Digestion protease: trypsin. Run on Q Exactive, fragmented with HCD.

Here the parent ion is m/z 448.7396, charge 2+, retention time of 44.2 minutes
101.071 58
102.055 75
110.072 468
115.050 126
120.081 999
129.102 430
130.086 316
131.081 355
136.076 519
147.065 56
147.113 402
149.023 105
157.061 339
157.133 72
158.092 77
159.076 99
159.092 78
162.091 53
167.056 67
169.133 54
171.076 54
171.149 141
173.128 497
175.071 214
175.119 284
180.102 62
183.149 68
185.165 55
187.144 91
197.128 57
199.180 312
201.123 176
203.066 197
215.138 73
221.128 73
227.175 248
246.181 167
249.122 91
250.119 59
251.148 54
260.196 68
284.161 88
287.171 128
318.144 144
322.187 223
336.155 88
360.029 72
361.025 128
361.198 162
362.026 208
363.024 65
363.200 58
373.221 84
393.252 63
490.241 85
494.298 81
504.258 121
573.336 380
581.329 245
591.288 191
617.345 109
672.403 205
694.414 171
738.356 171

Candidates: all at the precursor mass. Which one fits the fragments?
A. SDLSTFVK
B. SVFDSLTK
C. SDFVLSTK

A
For the b and y ions, the match counts are 7 for A, 1 for B and 3 for C.

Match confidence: 99%
Ions assigned:
* 120.08 = imm F
* 129.10 = y1-18
* 130.09 = y1-17
* 147.11 = y1
* 175.07 = a2
* 203.07 = b2
* 246.18 = y2
* 318.14 = internal STF-18
* 336.16 = internal STF
* 393.25 = y3
* 494.30 = y4
* 581.33 = y5
* 694.41 = y6